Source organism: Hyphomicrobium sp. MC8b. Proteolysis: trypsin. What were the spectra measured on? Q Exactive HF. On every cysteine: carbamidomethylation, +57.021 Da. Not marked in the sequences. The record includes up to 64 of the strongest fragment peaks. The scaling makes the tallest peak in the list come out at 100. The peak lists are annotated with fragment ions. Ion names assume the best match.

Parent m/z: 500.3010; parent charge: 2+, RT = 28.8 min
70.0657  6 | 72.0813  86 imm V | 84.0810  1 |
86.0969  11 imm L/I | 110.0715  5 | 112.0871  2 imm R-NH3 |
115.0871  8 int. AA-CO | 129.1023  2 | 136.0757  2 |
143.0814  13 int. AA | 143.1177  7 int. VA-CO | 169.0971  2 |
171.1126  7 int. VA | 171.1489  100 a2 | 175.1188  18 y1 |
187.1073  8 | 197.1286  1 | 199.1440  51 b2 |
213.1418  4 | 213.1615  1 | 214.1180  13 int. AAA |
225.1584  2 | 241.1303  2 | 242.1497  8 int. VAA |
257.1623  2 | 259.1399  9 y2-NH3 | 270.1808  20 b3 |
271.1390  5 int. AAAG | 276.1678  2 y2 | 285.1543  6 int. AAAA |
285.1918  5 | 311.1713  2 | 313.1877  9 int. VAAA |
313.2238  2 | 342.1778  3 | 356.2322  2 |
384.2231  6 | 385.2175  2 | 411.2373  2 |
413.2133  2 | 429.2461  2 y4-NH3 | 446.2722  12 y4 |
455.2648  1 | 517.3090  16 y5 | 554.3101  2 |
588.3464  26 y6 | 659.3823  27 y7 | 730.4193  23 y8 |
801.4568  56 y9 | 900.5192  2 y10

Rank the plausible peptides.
{"VVAAAAAGITR": "99%"}

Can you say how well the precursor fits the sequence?
That is an error of +0.2 ppm, since the calculated m/z is 500.3009.

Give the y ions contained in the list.
y1, y2, y4, y5, y6, y7, y8, y9 and y10.

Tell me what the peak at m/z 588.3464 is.
m/z 588.3464 = y6; the last 6 residues (AAGITR), charge 1+.

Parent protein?
Lon protease (lon, A0A1I7MTX0, Hyphomicrobium facile), residues 745 to 755; it is shared, with other genes numbering 1.